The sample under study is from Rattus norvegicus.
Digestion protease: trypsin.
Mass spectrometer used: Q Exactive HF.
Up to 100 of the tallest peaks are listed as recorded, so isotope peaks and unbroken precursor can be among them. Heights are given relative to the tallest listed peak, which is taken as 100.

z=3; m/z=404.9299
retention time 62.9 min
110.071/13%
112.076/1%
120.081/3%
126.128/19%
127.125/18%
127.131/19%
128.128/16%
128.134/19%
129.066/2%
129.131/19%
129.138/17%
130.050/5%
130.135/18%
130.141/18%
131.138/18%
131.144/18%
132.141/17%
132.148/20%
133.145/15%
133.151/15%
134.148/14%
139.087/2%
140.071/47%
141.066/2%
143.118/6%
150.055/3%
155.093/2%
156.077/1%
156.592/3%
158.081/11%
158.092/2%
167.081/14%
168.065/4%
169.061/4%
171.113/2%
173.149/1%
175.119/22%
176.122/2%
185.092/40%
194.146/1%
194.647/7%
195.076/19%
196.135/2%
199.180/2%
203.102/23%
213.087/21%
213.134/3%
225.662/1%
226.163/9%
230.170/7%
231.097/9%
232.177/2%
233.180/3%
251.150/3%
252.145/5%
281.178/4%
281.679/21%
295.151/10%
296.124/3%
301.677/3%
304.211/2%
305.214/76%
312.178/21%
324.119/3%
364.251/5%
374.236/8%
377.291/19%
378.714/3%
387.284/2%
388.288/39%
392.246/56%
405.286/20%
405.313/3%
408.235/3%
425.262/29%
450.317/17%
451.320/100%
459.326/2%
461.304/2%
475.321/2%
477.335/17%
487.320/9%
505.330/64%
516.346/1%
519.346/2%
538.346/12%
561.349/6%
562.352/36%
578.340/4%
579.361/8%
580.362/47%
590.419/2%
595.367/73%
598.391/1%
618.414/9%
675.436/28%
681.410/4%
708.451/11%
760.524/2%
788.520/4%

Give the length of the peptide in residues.
It contains 8 residues.

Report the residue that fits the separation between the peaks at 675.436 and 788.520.
The gap is 113.084, which matches leucine or isoleucine (L/I), residue mass 113.084.

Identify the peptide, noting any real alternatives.
1. (+304.21)-SLLGLIHR | 99%

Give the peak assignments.
* 110.071 = Imm-H
* 126.128 = reporter ion
* 127.125 = reporter ion
* 127.131 = reporter ion
* 128.128 = reporter ion
* 128.134 = reporter ion
* 129.131 = reporter ion
* 129.138 = reporter ion
* 130.135 = reporter ion
* 130.141 = reporter ion
* 131.138 = reporter ion
* 131.144 = reporter ion
* 132.141 = reporter ion
* 132.148 = reporter ion
* 133.145 = reporter ion
* 133.151 = reporter ion
* 134.148 = reporter ion
* 156.592 = y(2)++
* 158.092 = y(1)-NH3+
* 175.119 = y(1)+
* 176.122 = y(1)+ 13C
* 213.134 = y(3)++
* 295.151 = y(2)-NH3+
* 305.214 = tag ion
* 312.178 = y(2)+
* 364.251 = a(1)+
* 392.246 = b(1)+
* 408.235 = y(3)-NH3+
* 425.262 = y(3)+
* 477.335 = a(2)+
* 487.320 = b(2)-H2O+
* 505.330 = b(2)+
* 538.346 = y(4)+
* 578.340 = y(5)-NH3+
* 590.419 = a(3)+
* 595.367 = y(5)+
* 618.414 = b(3)+
* 675.436 = b(4)+
* 708.451 = y(6)+
* 760.524 = a(5)+
* 788.520 = b(5)+

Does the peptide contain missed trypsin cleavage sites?
No site was missed.

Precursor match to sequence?
theoretical_mz=404.9298; error=+0.3 ppm.

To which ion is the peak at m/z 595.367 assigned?
The peak at m/z 595.367 is the ion y(5)+, which here means the last 5 residues (GLIHR), charge 1+.